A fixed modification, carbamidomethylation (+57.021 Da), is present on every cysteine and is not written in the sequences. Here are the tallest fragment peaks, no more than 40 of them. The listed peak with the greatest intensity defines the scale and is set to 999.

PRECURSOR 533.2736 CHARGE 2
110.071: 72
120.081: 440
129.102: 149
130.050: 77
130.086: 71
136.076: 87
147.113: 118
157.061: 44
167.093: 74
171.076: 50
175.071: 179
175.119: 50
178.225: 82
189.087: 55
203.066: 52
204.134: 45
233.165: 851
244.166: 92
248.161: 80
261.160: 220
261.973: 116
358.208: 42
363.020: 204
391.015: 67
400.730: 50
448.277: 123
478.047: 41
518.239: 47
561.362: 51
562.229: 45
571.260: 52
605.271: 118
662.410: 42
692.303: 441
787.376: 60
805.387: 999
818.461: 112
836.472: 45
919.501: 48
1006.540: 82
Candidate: FILSSCNPK, 0.99
Modified residues: only the fixed ones
Error: +0.2 ppm
Share of listed intensity explained: 68%
Order not shown by the fragments: F1-I2
Explained peaks: 120.081 = immonium F, 129.102 = y(1)-H2O, 130.086 = y(1)-NH3, 147.113 = y(1), 157.061 = int. SS-H2O, 175.071 = int. SS, 233.165 = a(2), 244.166 = y(2), 261.160 = b(2), 358.208 = y(3), 518.239 = y(4), 605.271 = y(5), 692.303 = y(6), 787.376 = y(7)-H2O, 805.387 = y(7)

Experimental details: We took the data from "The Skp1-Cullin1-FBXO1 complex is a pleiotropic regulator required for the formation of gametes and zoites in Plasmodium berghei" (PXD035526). Derived from Plasmodium berghei anka. Sample details: strain: ANKA; extract: anti-HA co-immunoprecipitation.